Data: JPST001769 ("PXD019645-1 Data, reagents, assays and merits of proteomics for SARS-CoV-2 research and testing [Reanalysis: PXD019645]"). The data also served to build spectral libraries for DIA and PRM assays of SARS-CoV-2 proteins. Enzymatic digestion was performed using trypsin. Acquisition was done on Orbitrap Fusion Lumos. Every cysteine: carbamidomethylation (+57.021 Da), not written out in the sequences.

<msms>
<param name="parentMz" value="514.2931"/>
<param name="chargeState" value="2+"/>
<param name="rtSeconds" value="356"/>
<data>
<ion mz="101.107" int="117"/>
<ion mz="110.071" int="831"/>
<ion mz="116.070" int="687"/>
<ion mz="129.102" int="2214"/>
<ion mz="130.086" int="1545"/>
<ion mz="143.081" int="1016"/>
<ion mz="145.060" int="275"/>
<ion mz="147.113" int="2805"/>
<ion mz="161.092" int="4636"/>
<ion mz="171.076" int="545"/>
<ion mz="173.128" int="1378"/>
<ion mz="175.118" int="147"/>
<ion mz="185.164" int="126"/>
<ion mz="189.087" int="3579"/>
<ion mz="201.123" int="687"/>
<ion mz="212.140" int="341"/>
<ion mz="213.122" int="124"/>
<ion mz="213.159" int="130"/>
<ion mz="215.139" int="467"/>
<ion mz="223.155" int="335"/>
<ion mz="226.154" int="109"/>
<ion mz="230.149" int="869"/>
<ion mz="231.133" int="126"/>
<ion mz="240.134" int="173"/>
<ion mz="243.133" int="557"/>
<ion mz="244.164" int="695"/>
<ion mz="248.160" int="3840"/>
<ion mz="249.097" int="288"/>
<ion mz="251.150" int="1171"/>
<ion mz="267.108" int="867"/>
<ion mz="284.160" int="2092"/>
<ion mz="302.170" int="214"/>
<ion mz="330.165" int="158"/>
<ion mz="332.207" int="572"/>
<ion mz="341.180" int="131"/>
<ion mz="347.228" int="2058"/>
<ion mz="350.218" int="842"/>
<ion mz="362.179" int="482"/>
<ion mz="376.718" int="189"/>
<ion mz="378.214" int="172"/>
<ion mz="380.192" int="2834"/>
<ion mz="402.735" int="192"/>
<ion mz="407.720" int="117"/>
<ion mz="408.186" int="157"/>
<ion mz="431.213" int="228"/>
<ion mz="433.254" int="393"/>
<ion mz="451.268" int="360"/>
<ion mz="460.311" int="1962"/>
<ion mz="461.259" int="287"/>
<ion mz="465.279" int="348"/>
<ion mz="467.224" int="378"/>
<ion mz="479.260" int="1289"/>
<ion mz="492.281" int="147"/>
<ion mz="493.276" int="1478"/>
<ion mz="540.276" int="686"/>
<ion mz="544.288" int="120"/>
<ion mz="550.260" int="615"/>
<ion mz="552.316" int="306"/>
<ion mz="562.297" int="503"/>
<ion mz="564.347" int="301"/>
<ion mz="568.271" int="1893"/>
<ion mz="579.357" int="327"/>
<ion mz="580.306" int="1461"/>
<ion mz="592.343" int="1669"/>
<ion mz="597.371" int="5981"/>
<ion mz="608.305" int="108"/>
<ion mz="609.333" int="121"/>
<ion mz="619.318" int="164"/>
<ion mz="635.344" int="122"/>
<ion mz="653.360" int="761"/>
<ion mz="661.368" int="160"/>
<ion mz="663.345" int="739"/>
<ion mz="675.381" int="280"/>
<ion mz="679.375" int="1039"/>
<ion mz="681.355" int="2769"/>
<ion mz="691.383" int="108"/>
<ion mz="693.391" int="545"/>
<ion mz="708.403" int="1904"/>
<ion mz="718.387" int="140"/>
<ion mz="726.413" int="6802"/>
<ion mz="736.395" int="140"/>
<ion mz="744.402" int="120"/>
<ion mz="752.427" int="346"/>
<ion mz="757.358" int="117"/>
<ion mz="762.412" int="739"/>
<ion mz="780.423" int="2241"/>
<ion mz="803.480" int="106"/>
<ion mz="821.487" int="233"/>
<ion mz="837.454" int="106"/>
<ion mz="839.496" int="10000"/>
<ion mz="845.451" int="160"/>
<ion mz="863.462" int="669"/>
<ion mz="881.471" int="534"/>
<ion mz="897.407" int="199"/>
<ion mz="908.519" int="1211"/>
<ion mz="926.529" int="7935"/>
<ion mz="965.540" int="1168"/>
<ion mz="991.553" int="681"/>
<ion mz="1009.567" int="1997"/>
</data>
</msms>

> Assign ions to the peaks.
147.113  y1 +K
248.160  y2 +T
347.228  y3 +V
460.311  y4 +L
597.371  y5 +H
726.413  y6 +E
839.496  y7 +L
926.529  y8 +S
189.087  b2 +TS
302.170  b3 +L
431.213  b4 +E
568.271  b5 +H
681.355  b6 +L
341.180  b6++
780.423  b7 +V
881.471  b8 +T
129.102  y1-H2O
130.086  y1-NH3
230.149  y2-H2O
231.133  y2-NH3
579.357  y5-H2O
708.403  y6-H2O
821.487  y7-H2O
908.519  y8-H2O
171.076  b2-H2O
284.160  b3-H2O
550.260  b5-H2O
663.345  b6-H2O
762.412  b7-H2O
863.462  b8-H2O
161.092  a2
540.276  a5
653.360  a6
752.427  a7
173.128  internal SL-CO
185.164  internal LV-CO
201.123  internal SL
213.159  internal LV
215.139  internal LE-CO
223.155  internal HL-CO
243.133  internal LE
249.097  internal EH-H2O
251.150  internal HL
267.108  internal EH
330.165  internal SLE
350.218  internal HLV
362.179  internal LEH-H2O
380.192  internal LEH
451.268  internal HLVT
467.224  internal SLEH
479.260  internal EHLV
493.276  internal LEHL
101.107  immonium K
110.071  immonium H

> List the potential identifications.
1. TSLEHLVTK (99%)

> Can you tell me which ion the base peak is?
m/z 839.496 is y7: the last 7 residues (LEHLVTK), charge 1+.